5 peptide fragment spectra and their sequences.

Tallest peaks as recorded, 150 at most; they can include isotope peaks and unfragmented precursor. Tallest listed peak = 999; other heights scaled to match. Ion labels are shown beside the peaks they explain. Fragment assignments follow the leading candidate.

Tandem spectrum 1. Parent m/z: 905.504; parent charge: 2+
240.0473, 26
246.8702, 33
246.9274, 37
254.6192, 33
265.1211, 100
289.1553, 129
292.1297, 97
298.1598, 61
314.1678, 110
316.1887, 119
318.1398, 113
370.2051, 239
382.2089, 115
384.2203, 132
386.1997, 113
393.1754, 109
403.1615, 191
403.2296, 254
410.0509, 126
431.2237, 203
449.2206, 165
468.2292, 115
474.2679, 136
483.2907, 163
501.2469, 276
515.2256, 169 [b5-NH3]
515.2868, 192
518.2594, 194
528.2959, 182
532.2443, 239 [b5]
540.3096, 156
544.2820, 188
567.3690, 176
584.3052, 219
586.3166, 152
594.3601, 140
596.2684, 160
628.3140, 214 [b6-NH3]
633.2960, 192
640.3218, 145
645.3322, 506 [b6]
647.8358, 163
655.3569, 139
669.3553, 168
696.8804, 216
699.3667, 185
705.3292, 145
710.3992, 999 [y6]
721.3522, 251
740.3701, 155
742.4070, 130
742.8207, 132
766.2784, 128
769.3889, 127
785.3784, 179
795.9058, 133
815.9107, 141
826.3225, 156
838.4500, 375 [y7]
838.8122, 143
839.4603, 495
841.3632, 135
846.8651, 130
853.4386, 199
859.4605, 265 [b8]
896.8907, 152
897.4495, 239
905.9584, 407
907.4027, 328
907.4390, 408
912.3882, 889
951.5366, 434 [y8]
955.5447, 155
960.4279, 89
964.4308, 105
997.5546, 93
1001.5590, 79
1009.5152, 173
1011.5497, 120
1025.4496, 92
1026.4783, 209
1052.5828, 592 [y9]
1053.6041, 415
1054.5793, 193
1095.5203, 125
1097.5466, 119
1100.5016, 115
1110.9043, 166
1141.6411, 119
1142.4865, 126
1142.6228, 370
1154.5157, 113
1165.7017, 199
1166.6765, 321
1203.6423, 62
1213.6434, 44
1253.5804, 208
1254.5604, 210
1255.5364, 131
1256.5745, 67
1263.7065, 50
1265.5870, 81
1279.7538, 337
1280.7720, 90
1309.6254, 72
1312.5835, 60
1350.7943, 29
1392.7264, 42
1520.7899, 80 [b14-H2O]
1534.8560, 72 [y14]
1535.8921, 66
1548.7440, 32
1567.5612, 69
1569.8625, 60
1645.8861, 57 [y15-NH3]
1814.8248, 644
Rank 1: FQNAALLTLQPNQVPR
Posterior probability: 0.90
Competing matches: none

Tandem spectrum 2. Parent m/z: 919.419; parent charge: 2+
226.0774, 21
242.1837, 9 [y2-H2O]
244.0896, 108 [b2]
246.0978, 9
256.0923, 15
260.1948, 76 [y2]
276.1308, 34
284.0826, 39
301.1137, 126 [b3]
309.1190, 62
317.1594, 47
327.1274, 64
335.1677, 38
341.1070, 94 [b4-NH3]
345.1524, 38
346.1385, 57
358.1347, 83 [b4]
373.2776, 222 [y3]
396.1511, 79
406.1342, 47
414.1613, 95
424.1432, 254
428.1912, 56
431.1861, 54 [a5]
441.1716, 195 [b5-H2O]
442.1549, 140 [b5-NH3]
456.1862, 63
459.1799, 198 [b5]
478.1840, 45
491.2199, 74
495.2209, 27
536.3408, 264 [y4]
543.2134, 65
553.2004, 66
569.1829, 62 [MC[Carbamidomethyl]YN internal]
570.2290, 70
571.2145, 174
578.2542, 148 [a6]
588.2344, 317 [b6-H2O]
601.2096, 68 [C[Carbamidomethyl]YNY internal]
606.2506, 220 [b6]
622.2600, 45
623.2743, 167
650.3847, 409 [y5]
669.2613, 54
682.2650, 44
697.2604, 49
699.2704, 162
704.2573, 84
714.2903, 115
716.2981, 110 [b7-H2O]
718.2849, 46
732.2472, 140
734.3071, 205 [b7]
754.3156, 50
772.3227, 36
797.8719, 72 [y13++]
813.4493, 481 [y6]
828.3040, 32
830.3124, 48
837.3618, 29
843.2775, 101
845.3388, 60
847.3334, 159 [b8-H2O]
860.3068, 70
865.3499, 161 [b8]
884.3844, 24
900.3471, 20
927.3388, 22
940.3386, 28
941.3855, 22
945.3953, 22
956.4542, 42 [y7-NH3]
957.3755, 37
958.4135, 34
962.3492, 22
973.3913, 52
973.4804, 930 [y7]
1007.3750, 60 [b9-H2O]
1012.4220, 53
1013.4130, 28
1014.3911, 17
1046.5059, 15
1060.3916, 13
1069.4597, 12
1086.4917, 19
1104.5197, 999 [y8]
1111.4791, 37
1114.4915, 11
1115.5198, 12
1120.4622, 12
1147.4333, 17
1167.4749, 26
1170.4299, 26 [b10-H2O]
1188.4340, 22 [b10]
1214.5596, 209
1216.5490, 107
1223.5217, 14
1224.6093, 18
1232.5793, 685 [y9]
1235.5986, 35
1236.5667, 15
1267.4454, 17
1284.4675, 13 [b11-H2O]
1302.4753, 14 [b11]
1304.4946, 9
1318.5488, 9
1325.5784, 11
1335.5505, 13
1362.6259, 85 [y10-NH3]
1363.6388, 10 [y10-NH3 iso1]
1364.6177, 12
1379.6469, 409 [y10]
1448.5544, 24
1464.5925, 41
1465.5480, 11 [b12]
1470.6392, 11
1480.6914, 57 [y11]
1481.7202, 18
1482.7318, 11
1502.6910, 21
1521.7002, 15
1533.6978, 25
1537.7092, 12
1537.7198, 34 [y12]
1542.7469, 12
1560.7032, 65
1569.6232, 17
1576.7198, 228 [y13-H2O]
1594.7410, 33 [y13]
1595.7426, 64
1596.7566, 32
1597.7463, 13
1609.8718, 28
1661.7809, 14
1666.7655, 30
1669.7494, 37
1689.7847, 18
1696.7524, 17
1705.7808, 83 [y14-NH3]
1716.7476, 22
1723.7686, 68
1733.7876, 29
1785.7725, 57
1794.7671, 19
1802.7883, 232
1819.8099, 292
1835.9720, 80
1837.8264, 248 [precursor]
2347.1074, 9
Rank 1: DQGGTFQMC[Carbamidomethyl]YNYLIK
Posterior probability: 0.99
Competing matches: none

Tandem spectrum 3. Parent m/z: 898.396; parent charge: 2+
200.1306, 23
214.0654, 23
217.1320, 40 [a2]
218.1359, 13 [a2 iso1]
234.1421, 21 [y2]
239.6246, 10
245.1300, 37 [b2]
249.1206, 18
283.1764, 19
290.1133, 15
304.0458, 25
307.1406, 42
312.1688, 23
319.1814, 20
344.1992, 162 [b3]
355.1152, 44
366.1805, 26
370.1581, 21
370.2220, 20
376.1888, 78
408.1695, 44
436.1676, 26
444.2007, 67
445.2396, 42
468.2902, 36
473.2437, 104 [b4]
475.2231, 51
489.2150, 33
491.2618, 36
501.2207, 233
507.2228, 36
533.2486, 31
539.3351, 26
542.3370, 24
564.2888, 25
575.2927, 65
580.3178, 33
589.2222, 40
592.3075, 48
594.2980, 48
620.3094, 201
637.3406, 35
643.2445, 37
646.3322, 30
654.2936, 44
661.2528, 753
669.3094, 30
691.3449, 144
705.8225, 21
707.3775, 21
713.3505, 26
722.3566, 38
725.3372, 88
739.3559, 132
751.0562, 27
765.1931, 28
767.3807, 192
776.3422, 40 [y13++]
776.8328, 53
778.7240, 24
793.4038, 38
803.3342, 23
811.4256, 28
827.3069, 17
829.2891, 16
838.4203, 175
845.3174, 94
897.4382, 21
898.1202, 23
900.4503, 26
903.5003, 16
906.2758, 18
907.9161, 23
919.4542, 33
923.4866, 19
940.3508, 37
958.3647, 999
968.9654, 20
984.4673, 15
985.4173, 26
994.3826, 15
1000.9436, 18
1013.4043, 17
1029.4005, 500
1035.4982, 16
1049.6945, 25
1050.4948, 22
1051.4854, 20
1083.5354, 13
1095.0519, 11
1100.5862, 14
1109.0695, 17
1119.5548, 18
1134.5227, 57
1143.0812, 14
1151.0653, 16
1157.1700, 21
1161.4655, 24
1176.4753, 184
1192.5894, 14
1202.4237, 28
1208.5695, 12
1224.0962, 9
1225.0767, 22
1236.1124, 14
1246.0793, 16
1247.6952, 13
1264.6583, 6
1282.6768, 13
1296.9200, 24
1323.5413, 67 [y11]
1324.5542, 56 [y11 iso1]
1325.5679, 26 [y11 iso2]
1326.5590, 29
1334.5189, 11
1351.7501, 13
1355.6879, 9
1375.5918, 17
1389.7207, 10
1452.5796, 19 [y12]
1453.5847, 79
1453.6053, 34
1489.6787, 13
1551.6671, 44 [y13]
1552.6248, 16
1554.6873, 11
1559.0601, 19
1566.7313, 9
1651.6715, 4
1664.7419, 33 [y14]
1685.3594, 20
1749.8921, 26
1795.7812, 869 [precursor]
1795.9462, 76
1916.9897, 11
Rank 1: MIVEGHLDEYNNM[Oxidation]SK
Posterior probability: 0.90
Competing matches: none

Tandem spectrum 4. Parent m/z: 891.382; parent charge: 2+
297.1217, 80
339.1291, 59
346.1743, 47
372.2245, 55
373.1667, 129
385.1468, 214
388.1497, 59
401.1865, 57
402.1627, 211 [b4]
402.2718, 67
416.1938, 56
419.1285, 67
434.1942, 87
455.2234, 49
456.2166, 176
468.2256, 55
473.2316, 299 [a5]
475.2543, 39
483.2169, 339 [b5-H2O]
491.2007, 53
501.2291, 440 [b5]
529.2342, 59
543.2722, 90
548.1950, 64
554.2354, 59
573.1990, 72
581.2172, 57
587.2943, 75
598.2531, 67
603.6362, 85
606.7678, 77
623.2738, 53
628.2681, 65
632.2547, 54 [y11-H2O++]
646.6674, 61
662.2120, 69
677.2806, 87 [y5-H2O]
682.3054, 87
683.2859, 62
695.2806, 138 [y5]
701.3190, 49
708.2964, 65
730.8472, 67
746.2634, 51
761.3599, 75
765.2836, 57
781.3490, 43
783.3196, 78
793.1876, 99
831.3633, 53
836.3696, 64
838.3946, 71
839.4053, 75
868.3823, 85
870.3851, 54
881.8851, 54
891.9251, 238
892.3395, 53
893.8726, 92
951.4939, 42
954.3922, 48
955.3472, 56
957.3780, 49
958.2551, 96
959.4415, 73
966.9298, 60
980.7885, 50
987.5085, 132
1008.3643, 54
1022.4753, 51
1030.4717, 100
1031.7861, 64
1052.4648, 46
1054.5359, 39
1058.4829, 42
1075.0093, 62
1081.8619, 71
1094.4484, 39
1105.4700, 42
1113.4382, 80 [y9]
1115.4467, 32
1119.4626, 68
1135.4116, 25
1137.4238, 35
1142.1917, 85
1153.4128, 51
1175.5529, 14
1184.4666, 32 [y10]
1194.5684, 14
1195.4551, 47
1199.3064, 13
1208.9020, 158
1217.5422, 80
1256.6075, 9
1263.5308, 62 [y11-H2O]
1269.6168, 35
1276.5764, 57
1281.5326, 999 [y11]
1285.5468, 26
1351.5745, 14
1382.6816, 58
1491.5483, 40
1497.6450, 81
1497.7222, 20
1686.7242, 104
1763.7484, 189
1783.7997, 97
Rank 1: QSADVPAGTMEEC[Carbamidomethyl]MQK
Posterior probability: 0.90
Competing matches: none

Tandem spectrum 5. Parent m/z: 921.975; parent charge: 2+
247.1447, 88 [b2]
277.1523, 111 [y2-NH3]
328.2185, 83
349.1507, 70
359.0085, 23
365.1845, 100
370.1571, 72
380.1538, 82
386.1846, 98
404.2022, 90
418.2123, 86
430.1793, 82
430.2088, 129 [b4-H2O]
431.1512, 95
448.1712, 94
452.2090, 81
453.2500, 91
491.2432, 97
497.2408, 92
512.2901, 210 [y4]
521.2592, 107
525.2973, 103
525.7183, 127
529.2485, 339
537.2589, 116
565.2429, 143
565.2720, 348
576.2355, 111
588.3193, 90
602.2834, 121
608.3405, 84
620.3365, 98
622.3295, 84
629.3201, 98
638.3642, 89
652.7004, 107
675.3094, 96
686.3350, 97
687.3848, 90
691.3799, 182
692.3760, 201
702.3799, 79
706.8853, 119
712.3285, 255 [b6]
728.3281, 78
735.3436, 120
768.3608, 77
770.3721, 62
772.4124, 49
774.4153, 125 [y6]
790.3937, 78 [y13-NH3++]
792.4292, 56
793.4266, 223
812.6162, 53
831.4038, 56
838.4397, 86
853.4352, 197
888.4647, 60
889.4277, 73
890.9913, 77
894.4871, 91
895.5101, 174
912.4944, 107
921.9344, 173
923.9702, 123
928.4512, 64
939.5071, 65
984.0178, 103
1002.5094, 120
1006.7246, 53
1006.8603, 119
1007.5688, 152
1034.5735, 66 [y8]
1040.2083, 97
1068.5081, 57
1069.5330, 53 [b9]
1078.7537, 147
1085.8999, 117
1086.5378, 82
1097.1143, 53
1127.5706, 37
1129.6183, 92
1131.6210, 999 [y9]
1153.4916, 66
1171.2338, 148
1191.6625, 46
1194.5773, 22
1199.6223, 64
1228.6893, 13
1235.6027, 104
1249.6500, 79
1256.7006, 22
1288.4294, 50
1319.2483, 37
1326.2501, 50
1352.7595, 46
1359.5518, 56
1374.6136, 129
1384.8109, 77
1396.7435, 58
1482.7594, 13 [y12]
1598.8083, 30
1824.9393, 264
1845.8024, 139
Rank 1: FVNSYTPIFYVAFFK
Posterior probability: 0.90
Competing matches: none

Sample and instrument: Sample source (organism): Mus musculus. The digestion used trypsin. Instrument: timsTOF Pro. Fragments with a clear isotope pattern were recalculated as singly charged ions.